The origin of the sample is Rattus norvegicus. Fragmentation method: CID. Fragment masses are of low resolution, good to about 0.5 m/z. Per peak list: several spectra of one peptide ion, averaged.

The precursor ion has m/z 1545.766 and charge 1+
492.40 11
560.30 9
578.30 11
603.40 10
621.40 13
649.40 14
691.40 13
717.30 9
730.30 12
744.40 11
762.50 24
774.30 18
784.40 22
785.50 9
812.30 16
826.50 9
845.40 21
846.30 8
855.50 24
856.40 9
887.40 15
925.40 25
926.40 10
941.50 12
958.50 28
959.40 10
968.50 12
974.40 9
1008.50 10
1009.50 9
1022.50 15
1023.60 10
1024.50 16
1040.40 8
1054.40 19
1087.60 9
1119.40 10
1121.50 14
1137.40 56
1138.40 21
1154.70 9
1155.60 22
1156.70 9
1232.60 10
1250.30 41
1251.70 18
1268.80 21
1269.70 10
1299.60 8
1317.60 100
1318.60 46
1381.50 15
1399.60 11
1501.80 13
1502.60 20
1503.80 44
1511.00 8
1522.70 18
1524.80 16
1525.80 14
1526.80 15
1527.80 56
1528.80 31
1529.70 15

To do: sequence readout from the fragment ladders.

Precursor m/z = 1545.766, charge = 1+, neutral mass = 1544.759 Da.

y fragments, read from the C-terminus, starting with one water and one proton (19.018):
y? 492.40: +473.38 = an unassigned stretch
y? 621.40: +129.00 = E
y? 784.40: +163.00 = Y
y? 855.50: +71.10 = A
y? 968.50: +113.00 = L/I
y? 1154.70: +186.20 = W
y? 1317.60: +162.90 = Y
What is left from the last y ion to MH+: 228.17 = tentatively D + L/I, or E + V, or M + P, or N + N, order unknown

Beginning at a proton (1.007), read the b ions from the N-terminus:
b? 578.30: +577.29 = an unassigned stretch
b? 691.40: +113.10 = L/I
b? 762.50: +71.10 = A
b? 925.40: +162.90 = Y
b? 1054.40: +129.00 = E
b? 1155.60: +101.20 = T
b? 1268.80: +113.20 = L/I
b? 1399.60: +130.80 = M
MH+ less water exceeds the last b ion by 128.16, corresponding to K/Q

So far the sequence reads [228.17]YWLAYETLM(K/Q), with masses in place of the unread parts. L is written for L/I.

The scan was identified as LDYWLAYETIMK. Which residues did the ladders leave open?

LD weighs 228.111, for the gap of 228.17.
Its calculated mass is 1544.759 Da, and the precursor gives 1544.759.

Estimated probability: 99%
Peaks accounted for: y4+ = 492.40 | b4+ = 578.30 | y5+ = 621.40 | b5+ = 691.40 | b6-H2O+ = 744.40 | b6+ = 762.50 | y6+ = 784.40 | y6+ isotope = 785.50 | y7+ = 855.50 | y7+ isotope = 856.40 | b7+ = 925.40 | b7+ isotope = 926.40 | y8+ = 968.50 | b8+ = 1054.40 | b9-H2O+ = 1137.40 | b9-H2O+ isotope = 1138.40 | y9+ = 1154.70 | b9+ = 1155.60 | b9+ isotope = 1156.70 | b10+ = 1268.80 | b10+ isotope = 1269.70 | y10-H2O+ = 1299.60 | y10+ = 1317.60 | y10+ isotope = 1318.60 | b11+ = 1399.60 | parent-H2O+ = 1527.80